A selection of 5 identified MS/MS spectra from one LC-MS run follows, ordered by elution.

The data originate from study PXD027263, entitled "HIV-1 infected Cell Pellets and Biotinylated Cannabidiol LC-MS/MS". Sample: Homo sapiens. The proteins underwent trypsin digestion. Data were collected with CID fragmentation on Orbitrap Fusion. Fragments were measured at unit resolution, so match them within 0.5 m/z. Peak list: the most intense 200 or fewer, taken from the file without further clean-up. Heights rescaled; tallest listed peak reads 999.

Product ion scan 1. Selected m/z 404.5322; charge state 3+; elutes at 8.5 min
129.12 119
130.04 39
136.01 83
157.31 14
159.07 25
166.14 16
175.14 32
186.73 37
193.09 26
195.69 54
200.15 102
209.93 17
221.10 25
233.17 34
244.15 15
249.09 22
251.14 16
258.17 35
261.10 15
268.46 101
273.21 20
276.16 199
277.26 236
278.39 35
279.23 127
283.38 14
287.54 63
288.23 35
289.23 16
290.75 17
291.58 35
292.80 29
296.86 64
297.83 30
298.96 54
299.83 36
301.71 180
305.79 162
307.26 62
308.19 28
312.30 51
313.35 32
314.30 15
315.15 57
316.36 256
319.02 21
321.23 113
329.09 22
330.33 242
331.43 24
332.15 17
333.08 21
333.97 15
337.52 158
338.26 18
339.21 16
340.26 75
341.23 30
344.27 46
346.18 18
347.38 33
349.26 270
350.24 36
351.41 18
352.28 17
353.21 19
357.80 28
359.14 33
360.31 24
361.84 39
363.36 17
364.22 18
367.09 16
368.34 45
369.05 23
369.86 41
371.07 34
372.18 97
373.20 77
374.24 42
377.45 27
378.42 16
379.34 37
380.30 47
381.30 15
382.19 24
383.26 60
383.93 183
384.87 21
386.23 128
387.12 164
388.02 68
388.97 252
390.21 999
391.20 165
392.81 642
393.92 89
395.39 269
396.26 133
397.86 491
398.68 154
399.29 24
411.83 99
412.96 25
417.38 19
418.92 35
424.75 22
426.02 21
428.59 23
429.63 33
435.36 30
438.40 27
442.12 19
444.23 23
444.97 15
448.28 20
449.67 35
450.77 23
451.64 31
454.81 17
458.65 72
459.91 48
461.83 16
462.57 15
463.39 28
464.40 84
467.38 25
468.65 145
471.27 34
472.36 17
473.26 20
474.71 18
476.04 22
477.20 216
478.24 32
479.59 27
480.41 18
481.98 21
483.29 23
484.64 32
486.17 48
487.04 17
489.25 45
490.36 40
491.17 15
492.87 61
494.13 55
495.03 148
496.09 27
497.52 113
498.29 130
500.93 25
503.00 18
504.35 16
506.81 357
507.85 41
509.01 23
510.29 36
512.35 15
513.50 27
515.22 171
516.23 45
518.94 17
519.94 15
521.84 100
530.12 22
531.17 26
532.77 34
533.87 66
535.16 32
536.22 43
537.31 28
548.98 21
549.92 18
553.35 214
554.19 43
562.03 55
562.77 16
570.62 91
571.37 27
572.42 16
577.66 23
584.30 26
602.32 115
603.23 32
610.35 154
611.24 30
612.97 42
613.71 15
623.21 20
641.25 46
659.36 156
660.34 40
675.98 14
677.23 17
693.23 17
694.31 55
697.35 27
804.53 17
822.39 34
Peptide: AKWESGYNTR
Match confidence: 99%
Precursor error: +1.4 ppm
Bond coverage: 8 of 9
Source protein: Lysozyme C (LYZ, P61626)
Location: 50-59
Protein's organism: Homo sapiens
Fragment matches: y3 (390.21), y8++ (506.81), y6++ (349.26), b6++ (330.33), y4++ (277.26), y4 (553.35), y2 (276.16), b5++ (301.71), b4 (515.22), y3 M+1 (391.20), y5++ (305.79), b6 (659.36), y5 (610.35), b8++ (468.65), b3 (386.23), b5 (602.32), b6-H2O++ (321.23), b2 (200.15), b7++ (411.83), y3-H2O (372.18), immonium Y (136.01), b4 M+1 (516.23), y4 M+1 (554.19), b6 M+1 (660.34), b7 (822.39), y1 (175.14), b5 M+1 (603.23), y5 M+1 (611.24), y6 (697.35), immonium W (159.07)

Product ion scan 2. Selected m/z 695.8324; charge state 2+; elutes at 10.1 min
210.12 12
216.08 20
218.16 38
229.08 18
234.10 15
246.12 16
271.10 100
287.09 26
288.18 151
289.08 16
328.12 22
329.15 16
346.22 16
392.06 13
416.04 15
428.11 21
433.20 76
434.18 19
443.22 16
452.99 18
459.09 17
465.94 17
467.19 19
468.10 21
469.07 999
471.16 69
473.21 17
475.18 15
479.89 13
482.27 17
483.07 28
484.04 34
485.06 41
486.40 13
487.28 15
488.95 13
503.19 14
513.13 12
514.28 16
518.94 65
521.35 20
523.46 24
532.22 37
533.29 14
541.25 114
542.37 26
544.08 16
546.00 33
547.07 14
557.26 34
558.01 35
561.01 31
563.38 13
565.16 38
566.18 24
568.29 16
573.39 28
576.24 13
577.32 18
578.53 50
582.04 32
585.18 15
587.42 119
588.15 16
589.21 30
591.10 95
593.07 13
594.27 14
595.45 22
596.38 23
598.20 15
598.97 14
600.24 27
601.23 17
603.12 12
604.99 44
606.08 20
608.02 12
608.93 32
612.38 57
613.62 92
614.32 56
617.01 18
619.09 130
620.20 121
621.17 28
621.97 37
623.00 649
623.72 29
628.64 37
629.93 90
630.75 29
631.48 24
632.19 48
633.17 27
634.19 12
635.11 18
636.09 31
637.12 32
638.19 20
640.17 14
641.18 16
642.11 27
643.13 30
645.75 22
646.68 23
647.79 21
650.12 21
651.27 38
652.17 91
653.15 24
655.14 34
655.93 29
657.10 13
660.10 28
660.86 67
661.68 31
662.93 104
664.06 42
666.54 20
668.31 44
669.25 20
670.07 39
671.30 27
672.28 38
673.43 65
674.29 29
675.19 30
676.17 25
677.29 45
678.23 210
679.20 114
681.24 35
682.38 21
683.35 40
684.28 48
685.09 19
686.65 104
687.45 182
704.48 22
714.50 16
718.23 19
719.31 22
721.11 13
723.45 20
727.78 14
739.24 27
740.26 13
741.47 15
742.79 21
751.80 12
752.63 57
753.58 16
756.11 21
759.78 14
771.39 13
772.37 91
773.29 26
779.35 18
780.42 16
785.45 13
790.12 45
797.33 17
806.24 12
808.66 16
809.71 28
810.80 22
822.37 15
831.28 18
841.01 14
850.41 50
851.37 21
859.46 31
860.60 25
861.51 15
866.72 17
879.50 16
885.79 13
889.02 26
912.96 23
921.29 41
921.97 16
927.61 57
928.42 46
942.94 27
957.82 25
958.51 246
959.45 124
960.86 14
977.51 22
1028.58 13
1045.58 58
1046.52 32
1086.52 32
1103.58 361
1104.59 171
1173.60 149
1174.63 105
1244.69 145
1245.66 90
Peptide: MRPGVAC(cam)SVSQAQ
Match confidence: 99%
Precursor error: +0.7 ppm
Bond coverage: 9 of 12
Source protein: Large ribosomal subunit protein uL6 (RPL9, P32969)
Location: 128-140
Protein's organism: Homo sapiens
Fragment matches: b12++ (623.00), y11 (1103.58), b9 (958.51), y11 M+1 (1104.59), b2 (288.18), b11 (1173.60), b12 (1244.69), b9 M+1 (959.45), b11++ (587.42), b5 (541.25), b11 M+1 (1174.63), p-H2O++ (686.65), b2-NH3 (271.10), b7 (772.37), b12 M+1 (1245.66), y4 (433.20), b10 (1045.58), b6 (612.38), y8 (850.41), y2 (218.16), y5 (532.22), y11-NH3 (1086.52), b10 M+1 (1046.52), b8 (859.46), b7 M+1 (773.29), b5 M+1 (542.37), y8 M+1 (851.37), y4 M+1 (434.18), y5 M+1 (533.29)

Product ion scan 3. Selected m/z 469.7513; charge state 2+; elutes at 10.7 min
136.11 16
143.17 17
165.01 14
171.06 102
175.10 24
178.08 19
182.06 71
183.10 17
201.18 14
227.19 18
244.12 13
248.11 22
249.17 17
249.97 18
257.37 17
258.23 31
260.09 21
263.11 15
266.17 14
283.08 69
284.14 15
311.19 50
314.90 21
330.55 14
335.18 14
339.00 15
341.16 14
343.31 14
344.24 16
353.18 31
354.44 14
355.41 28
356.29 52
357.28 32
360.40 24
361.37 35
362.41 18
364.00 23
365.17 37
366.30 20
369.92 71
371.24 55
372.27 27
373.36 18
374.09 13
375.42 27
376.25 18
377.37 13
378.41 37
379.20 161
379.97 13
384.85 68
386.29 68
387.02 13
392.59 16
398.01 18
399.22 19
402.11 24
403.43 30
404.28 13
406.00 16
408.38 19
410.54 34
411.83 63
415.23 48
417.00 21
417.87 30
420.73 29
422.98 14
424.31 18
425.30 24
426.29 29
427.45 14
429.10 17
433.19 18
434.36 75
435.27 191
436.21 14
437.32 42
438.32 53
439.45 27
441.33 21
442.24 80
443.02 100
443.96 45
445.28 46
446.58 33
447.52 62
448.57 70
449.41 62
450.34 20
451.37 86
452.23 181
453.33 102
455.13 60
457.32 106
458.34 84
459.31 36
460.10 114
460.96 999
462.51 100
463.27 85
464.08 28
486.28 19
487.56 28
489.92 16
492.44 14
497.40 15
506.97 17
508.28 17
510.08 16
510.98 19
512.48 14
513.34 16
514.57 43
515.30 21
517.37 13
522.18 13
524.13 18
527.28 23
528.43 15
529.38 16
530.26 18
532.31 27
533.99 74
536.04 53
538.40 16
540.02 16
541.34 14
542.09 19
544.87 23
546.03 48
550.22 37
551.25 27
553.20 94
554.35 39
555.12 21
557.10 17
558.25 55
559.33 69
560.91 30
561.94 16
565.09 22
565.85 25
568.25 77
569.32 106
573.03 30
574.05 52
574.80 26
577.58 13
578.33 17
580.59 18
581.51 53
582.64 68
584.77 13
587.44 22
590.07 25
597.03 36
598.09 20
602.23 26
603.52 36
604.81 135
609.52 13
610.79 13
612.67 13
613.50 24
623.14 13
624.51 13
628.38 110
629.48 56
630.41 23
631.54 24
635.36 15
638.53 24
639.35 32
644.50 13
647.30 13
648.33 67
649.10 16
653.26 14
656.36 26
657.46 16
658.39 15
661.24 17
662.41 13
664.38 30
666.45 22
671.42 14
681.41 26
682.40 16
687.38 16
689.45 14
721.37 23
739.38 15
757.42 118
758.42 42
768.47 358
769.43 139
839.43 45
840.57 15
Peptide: VASLRETY
Match confidence: 99%
Precursor error: +1.2 ppm
Bond coverage: 7 of 7
Source protein: Albumin (ALB, P02769)
Location: 101-108
Protein's organism: Bos taurus
Fragment matches: p-H2O++ (460.96), y6 (768.47), b7++ (379.20), y6 M+1 (769.43), b7 (757.42), a6 (628.38), b2 (171.06), y4 (568.25), y1 (182.06), y2 (283.08), b4 (371.24), y7 (839.43), b7 M+1 (758.42), b6-NH3 (639.35), b4-H2O (353.18), b3 (258.23), b6 (656.36), y5 (681.41), b5 (527.28), y7 M+1 (840.57)

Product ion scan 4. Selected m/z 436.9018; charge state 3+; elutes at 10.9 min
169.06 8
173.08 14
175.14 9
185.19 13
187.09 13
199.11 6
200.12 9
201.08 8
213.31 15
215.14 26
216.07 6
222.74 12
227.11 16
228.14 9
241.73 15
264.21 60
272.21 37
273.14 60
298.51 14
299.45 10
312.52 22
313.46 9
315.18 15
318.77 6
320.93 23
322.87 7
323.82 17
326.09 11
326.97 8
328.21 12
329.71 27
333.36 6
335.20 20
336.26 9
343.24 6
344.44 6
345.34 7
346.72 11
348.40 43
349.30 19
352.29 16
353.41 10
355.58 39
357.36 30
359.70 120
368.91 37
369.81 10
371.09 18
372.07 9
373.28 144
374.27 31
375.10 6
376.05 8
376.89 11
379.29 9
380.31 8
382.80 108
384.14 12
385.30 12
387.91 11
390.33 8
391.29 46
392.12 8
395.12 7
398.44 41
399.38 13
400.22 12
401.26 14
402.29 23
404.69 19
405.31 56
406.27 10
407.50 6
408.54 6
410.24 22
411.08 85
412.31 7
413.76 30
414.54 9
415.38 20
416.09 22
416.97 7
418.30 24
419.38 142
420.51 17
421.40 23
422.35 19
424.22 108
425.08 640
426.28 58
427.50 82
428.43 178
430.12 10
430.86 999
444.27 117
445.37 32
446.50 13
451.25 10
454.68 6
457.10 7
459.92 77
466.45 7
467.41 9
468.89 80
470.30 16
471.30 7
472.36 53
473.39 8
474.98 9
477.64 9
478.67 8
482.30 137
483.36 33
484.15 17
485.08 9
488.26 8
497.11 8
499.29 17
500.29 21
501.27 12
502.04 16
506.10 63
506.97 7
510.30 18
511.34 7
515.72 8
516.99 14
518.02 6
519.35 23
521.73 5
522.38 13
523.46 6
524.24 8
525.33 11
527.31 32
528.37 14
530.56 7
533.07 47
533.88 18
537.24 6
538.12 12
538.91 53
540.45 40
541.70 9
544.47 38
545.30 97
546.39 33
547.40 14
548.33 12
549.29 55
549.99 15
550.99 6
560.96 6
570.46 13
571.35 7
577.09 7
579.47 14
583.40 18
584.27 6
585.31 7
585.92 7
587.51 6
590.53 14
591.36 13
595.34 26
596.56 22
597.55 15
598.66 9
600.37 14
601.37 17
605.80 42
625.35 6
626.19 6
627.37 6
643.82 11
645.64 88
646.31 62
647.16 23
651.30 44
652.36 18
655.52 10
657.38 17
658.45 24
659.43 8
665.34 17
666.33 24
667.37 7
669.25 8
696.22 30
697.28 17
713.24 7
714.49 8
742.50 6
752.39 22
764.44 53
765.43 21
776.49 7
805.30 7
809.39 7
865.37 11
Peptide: VDHVAELTATPR
Match confidence: 99%
Precursor error: +0.2 ppm
Bond coverage: 6 of 11
Source protein: Unconventional myosin-Ig (MYO1G, B0I1T2)
Location: 308-319
Protein's organism: Homo sapiens
Fragment matches: p-H2O+++ (430.86), y3 (373.28), y4 (444.27), b8-H2O++ (424.22), b7++ (382.80), y5 (545.30), b9++ (468.89), b7 (764.44), b6 (651.30), y2 (272.21), y5 M+1 (546.39), y4 M+1 (445.37), y3 M+1 (374.27), b2 (215.14), y6 (658.45), b7 M+1 (765.43), b6 M+1 (652.36), y6 M+1 (659.43)

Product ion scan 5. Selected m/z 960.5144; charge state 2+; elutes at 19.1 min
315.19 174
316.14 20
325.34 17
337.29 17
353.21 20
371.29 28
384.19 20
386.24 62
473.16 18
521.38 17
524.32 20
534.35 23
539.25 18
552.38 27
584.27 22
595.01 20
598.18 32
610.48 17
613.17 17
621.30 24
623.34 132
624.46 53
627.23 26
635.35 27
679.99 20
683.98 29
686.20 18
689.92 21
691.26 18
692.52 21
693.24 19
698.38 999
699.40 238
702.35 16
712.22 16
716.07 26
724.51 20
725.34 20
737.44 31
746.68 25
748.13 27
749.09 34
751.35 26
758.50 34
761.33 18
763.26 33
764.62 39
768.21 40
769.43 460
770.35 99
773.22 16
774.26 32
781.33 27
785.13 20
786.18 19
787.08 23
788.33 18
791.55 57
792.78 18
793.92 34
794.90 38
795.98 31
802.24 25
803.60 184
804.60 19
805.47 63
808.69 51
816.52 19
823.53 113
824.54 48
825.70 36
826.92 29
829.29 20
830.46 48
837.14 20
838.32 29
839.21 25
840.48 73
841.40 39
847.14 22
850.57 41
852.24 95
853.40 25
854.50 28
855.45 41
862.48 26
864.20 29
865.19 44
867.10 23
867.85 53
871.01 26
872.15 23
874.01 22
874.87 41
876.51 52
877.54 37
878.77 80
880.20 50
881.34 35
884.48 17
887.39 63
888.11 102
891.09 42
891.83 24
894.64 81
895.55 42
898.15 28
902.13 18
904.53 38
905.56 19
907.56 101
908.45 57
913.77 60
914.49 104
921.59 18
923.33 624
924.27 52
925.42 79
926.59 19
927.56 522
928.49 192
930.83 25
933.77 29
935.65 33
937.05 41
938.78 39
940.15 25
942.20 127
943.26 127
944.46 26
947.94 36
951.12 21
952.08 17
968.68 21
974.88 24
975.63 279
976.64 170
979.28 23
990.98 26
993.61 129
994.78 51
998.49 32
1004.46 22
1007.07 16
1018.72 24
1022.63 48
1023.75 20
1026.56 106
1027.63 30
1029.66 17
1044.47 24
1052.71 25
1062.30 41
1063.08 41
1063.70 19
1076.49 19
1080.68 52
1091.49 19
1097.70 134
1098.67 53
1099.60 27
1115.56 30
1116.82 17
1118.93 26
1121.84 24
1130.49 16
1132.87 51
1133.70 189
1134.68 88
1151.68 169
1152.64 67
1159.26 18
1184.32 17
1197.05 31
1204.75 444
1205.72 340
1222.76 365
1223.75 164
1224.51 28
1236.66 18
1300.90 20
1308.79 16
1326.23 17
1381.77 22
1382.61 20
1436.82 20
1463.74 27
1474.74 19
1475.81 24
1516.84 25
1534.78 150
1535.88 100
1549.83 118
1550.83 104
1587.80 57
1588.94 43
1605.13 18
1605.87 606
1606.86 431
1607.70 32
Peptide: LASVPAGGAVAVSAAPGSAAPAAG
Match confidence: 90%
Precursor error: +1.6 ppm
Bond coverage: 12 of 23
Source protein: Large ribosomal subunit protein P2 (RPLP2, P05387)
Location: 62-85
Protein's organism: Homo sapiens
Fragment matches: y9 (698.38), b20 (1605.87), y12 (927.56), y10 (769.43), b15-H2O (1204.75), b20 M+1 (1606.86), b15 (1222.76), b15-H2O M+1 (1205.72), b12-H2O (975.63), y9 M+1 (699.40), y12 M+1 (928.49), b14-H2O (1133.70), y4 (315.19), b12-H2O M+1 (976.64), b14 (1151.68), b15 M+1 (1223.75), b19 (1534.78), y14 (1097.70), b12 (993.61), y20 (1549.83), b10 (823.53), y13 (1026.56), y20 M+1 (1550.83), b19 M+1 (1535.88), y10 M+1 (770.35), b14-H2O M+1 (1134.68), b11 (894.64), y11 (840.48), b14 M+1 (1152.64), b10-H2O (805.47), y5 (386.24), y14 M+1 (1098.67), b13 (1080.68), b11-H2O (876.51), b12 M+1 (994.78), b10 M+1 (824.54), b11 M+1 (895.55), y11 M+1 (841.40), b11-H2O M+1 (877.54), y13 M+1 (1027.63), b4 (371.29), b18 (1463.74), b8-H2O (635.35), b19-H2O (1516.84), y18 (1381.77), b9 (724.51), y18 M+1 (1382.61)